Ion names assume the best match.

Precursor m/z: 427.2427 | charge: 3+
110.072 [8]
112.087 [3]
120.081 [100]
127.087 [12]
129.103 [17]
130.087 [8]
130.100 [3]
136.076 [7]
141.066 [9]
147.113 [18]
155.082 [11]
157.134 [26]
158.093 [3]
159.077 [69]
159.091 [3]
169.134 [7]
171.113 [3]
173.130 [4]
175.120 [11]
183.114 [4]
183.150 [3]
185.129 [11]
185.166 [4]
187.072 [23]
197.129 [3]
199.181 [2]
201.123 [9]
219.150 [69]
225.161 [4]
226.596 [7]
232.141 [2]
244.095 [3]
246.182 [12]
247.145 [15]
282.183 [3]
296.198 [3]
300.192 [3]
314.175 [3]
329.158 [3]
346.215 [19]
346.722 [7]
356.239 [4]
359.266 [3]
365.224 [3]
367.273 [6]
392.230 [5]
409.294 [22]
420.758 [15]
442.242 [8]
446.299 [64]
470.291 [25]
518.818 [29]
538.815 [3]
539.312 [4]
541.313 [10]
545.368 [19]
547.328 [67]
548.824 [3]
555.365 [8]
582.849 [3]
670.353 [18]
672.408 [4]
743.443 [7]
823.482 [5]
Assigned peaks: 175.120: y1+ | 232.141: y2+ | 555.365: y5+ | 356.239: y6++ | 420.758: y7++ | 470.291: y8++ | 518.818: y9++ | 346.215: y9+++ | 547.328: y10++ | 365.224: y10+++ | 582.849: y11++ | 187.072: b2+ | 244.095: b3+ | 158.093: y1-NH3+ | 823.482: y7-NH3+ | 538.815: y10-NH3++ | 159.077: a2+ | 112.087: imm. R-NH3 | 539.312: y10-NH3++ 13C
Candidate peptides: {"DAGPVERPILGR": "99%"}
Formula: C55H94N18O17
Monoisotopic mass: 1278.7044 Da
Precursor mass error: +1.4 ppm
Share of listed intensity explained: 34%
Cleavages seen: 9 of 11
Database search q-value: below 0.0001
From protein: Obg-like ATPase 1 (YchF1, Q9SA73)
Taxon: Arabidopsis thaliana
Neutral mass: 1278.706 Da
Order taken from the database: P8-L10

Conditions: The material is from Arabidopsis thaliana. The sample: strain: Col-0; genotype: wild type; treatment: 15N metabolic labelling. Proteins were cut into peptides with trypsin. Recorded with HCD fragmentation (instrument: Orbitrap Exploris 240).